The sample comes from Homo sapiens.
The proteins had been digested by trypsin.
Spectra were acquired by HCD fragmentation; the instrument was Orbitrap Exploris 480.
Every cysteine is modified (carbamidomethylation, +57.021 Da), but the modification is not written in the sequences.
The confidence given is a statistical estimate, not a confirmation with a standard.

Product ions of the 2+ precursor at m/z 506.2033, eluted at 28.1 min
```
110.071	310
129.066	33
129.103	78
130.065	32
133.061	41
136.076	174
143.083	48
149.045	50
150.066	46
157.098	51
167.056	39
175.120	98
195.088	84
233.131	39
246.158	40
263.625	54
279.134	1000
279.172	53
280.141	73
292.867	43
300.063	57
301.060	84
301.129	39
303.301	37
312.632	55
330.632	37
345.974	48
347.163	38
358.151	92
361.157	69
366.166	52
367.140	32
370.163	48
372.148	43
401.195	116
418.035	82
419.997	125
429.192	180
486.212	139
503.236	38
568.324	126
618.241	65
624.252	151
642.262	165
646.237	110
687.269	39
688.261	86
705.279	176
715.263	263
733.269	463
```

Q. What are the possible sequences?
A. GAYHGCSPY, 0.95

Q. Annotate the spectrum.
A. y2 at 279.13; y3 at 366.17; b2 at 129.07; b4 at 429.19; b5 at 486.21; b6 at 646.24; b7 at 733.27; b7++ at 367.14; b7-H2O at 715.26; a4 at 401.20; a7 at 705.28; int(HG) at 195.09; int(YH) at 301.13; int(YHG) at 358.15; imm H at 110.07; imm Y at 136.08

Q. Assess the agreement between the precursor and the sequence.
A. Against the calculated m/z of 506.2031, the error is +0.4 ppm.

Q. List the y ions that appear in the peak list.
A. y2 and y3.

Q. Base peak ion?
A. That's y2 at m/z 279.134, in other words the last 2 residues (PY), charge 1+.

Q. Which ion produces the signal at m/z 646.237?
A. m/z: 646.237 | Ion: b6 | Description: the first 6 residues (GAYHGC), charge 1+